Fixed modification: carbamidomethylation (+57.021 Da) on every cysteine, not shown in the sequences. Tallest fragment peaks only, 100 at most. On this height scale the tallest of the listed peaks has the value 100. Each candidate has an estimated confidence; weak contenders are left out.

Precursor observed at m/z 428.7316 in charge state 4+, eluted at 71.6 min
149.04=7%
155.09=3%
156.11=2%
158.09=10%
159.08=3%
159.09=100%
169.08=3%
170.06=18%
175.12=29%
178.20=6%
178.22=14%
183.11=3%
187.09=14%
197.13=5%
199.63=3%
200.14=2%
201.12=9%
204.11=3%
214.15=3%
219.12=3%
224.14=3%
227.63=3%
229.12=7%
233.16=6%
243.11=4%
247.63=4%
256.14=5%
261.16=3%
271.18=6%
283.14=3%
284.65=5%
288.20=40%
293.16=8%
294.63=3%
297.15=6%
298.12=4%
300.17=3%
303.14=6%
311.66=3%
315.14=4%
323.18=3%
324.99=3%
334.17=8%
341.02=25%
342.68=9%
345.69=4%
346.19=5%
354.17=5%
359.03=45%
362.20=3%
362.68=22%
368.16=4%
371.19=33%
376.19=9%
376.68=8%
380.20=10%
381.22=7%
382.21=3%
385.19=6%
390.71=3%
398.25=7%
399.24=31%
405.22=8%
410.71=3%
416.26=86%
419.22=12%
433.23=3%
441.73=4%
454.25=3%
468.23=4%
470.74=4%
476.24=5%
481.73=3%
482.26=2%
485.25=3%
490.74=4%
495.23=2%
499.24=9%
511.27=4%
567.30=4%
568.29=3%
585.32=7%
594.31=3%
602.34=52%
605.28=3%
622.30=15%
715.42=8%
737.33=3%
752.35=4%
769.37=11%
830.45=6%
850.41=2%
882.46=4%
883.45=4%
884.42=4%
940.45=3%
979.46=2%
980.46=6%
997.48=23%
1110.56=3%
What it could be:
- HK(gg)NQFLDIWQLR, very high, 99%
PTMs: a diglycine remnant of ubiquitin on K2
Share of listed intensity explained: 60%
Bonds covered: 10 of 11
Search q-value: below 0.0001
From protein: E3 ubiquitin-protein ligase RNF213 (RNF213, Q63HN8)
Residues: 1112-1123
Protein's organism: Homo sapiens
Observed mass: 1710.897 Da
Ions assigned:
- 158.09: y1-NH3
- 159.09: imm W
- 175.12: y1
- 201.12: int. LD-CO
- 229.12: int. LD
- 233.16: int. FL-CO
- 243.11: int. NQ
- 247.63: b3++
- 261.16: int. FL
- 271.18: y2-NH3
- 288.20: y2
- 293.16: y4-NH3++
- 300.17: int. IW
- 303.14: b4-NH3++
- 311.66: b4++
- 315.14: int. WQ
- 362.20: b2-H2O
- 376.19: b5-H2O++
- 376.68: b5-NH3++
- 380.20: b2
- 385.19: b5++
- 398.25: y3-H2O
- 399.24: y3-NH3
- 416.26: y3
- 441.73: b6++
- 476.24: b3-H2O
- 490.74: b7-NH3++
- 499.24: b7++
- 585.32: y4-NH3
- 594.31: a4
- 602.34: y4
- 605.28: b4-NH3
- 622.30: b4
- 715.42: y5
- 752.35: b5-NH3
- 769.37: b5
- 830.45: y6
- 882.46: b6
- 979.46: b7-H2O
- 980.46: b7-NH3
- 997.48: b7
- 1110.56: b8

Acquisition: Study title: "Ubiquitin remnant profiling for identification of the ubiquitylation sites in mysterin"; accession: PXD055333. The sample originates from Homo sapiens. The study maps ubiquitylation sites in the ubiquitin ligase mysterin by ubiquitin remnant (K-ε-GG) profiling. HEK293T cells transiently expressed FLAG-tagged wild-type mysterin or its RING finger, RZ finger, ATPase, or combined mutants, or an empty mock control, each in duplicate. Sample conditions: strain: HEK293T; material: cells; genotype: mysterin ATPase mutant (K2426A/K2775A) overexpression; extract: K-ε-GG ubiquitin remnant peptide enrichment. Digested with trypsin. MS instrument: Orbitrap Fusion Lumos | fragmentation: HCD.